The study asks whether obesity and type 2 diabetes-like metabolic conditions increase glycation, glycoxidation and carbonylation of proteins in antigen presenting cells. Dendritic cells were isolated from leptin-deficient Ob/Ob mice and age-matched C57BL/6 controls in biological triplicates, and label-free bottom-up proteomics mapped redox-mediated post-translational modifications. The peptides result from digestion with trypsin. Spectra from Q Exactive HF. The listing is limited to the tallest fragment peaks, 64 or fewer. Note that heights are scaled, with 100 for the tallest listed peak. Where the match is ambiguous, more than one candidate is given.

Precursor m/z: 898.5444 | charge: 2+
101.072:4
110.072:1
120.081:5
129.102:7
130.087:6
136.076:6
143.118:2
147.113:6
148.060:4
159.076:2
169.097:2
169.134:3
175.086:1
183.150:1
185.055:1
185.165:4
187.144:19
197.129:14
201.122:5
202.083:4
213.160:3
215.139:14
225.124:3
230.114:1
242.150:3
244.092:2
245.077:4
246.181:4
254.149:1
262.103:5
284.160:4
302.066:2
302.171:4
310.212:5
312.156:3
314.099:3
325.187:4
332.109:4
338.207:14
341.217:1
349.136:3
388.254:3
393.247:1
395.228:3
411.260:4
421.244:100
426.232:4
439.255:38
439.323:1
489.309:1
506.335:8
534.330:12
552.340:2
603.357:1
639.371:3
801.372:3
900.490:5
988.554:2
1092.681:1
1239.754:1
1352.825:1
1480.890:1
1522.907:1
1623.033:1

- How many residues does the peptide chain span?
  17 residues long.

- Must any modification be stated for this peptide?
  No, none to report.

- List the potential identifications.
  TLTGALFQRPPLIAAVK, probability 99%

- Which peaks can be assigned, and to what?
  101.07  Imm-Q
120.08  Imm-F
129.10  y(1)-18
130.09  y(1)-17
147.11  y(1)
187.14  a(2)
197.13  b(2)-18
215.14  b(2)
230.11  internal TGA
242.15  internal GAL
246.18  y(2)
388.25  y(4)
426.23  b(5)-18
639.37  b(12)-18^2+
988.55  b(9)
1092.68  y(10)
1239.75  y(11)
1352.83  y(12)
1480.89  y(14)

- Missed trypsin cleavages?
  It has none.

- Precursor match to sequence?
  The calculated m/z equals 898.5433; accordingly, the error equals +1.3 ppm.

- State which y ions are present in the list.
  y1, y2, y4, y10, y11, y12 and y14.

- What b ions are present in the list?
  b2 and b9.